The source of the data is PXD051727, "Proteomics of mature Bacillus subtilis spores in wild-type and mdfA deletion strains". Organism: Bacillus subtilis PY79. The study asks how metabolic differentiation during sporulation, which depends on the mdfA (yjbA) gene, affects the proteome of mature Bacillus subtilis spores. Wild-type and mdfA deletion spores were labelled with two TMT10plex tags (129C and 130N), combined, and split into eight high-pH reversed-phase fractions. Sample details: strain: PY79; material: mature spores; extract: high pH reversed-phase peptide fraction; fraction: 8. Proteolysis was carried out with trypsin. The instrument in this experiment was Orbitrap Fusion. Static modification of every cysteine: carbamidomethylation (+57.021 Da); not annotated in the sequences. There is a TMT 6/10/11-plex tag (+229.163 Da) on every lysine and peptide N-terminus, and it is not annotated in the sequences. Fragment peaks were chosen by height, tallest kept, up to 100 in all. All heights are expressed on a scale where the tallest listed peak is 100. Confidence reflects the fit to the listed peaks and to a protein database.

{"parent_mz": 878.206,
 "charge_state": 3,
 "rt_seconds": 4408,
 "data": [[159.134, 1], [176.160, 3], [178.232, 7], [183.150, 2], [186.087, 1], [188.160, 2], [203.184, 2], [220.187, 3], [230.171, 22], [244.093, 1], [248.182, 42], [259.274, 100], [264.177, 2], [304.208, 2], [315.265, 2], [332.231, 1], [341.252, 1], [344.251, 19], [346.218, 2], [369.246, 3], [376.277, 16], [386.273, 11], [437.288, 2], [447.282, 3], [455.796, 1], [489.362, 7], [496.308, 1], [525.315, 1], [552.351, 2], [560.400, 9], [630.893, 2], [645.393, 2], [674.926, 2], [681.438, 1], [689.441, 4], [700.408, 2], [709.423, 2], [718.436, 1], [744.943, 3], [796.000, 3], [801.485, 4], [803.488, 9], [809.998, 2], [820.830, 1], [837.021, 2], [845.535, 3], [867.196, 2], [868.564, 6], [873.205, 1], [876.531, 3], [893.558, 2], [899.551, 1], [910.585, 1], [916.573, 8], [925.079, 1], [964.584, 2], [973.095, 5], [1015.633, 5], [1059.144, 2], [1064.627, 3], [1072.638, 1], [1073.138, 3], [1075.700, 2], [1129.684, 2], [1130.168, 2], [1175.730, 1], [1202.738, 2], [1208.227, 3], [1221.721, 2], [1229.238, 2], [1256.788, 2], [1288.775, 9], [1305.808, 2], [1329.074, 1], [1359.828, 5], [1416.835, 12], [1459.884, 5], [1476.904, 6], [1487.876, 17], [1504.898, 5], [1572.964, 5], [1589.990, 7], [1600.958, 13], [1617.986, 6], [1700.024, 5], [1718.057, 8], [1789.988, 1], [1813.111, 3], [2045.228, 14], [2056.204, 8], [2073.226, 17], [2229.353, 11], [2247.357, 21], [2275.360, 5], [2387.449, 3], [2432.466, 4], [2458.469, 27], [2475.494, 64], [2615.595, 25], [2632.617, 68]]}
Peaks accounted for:
| m/z | ion |
|---|---|
| 2632.62 | precursor |
| 230.17 | cleaved tag |
| 2247.36 | y20 |
| 1487.88 | b13-NH3 |
| 2073.23 | b18 |
| 376.28 | y1 |
| 2045.23 | a18 |
| 1600.96 | b14-NH3 |
| 1416.84 | b12-NH3 |
| 386.27 | b1 |
| 2229.35 | y20-H2O |
| 560.40 | y3 |
| 1288.78 | b10-NH3 |
| 803.49 | y5 |
| 2056.20 | b18-NH3 |
| 916.57 | y6 |
| 489.36 | y2 |
| 1589.99 | a14 |
| 1476.90 | a13 |
| 1617.99 | b14 |
| 1504.90 | b13 |
| 1700.02 | b15-NH3 |
| 1015.63 | y7 |
| 689.44 | y4 |
| 1813.11 | b16-NH3 |
| 447.28 | b6-NH3 2+ |
| 1305.81 | b10 |
| 893.56 | b6-NH3 |
| 1256.79 | y10 |
| 552.35 | b8-NH3 2+ |
| 910.59 | b6 |
| 525.32 | int. PTIGR |
| 455.80 | b6 2+ |
| 1072.64 | b19 2+ |
| 899.55 | y6-NH3 |
Interpretation: RPTIGRPIANAGALVLNEALK [firm]
Formula: C112[13C]8H208N32[15N]2O31
Explained intensity: 43%
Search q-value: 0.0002
Protein: Surfactin synthase subunit 2 (srfAB, Q04747)
Species: Bacillus subtilis